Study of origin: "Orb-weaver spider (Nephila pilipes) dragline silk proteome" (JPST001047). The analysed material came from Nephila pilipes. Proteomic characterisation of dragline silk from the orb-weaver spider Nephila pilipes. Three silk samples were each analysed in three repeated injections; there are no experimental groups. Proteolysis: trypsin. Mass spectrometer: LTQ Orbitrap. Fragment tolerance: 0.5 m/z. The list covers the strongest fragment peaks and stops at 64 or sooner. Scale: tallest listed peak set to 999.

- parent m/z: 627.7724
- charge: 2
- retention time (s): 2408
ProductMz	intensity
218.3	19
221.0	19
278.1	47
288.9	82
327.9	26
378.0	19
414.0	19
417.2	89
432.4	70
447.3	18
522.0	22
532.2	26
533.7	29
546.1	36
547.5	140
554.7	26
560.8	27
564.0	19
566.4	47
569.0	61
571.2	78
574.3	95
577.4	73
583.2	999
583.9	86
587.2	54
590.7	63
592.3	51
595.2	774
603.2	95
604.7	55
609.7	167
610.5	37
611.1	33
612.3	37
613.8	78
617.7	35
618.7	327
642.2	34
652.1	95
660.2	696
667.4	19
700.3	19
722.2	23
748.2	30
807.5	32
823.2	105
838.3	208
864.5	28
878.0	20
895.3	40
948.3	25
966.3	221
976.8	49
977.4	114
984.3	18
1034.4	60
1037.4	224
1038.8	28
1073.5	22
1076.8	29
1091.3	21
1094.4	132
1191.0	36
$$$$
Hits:
1) GYGPGYGGEGAAGAA	99%
Modified residues: none | Molecular formula: C54H75N15O20 | Precursor error: -0.8 ppm | Intensity explained: 54% | Bond coverage: 11 of 14 | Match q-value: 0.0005 | Source protein: Major ampullate spidroin 3C variant 1 (MaSp3C1, A0A8X6USJ2) | Order not shown by the fragments: G1-Y2, P4-G5
Ion assignments: b3 at 278.1, y4 at 288.9, y6 at 417.2, y7 at 546.1, b6 at 595.2, y8 at 603.2, precursor-H2O(2+) at 618.7, y9-H2O at 642.2, b7 at 652.1, y9 at 660.2, y10 at 823.2, b9 at 838.3, b10 at 895.3, b11-H2O at 948.3, b11 at 966.3, y12 at 977.4, y13 at 1034.4, b12 at 1037.4, b13 at 1094.4